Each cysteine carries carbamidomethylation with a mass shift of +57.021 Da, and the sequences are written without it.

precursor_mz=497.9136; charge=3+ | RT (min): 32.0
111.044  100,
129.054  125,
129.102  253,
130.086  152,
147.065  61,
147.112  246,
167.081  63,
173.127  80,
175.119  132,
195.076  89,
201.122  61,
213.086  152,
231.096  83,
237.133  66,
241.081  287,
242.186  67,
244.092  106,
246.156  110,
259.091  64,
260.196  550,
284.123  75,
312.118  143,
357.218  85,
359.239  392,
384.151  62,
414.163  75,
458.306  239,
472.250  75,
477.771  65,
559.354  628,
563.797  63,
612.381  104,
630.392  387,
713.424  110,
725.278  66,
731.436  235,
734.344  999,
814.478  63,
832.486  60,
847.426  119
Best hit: EEAGDGTTTATVLAR
Posterior probability: 99%
Formula: C60H102N18O26
Error: -1.5 ppm
Intensity explained: 49%
Backbone bonds with an ion: 9 of 14
Measured neutral mass: 1490.719 Da
Fragment annotation: 175.119: y1, 246.156: y2, 359.239: y3, 458.306: y4, 559.354: y5, 630.392: y6, 731.436: y7, 832.486: y8, 259.091: b2, 612.381: y6-H2O, 713.424: y7-H2O, 357.218: y7-H2O++, 814.478: y8-H2O, 241.081: b2-H2O, 312.118: b3-H2O, 231.096: a2, 173.127: TV-CO internal, 201.122: TV internal, 244.092: AGD internal

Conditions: Sample species: Homo sapiens. Precursor fragmentation: HCD.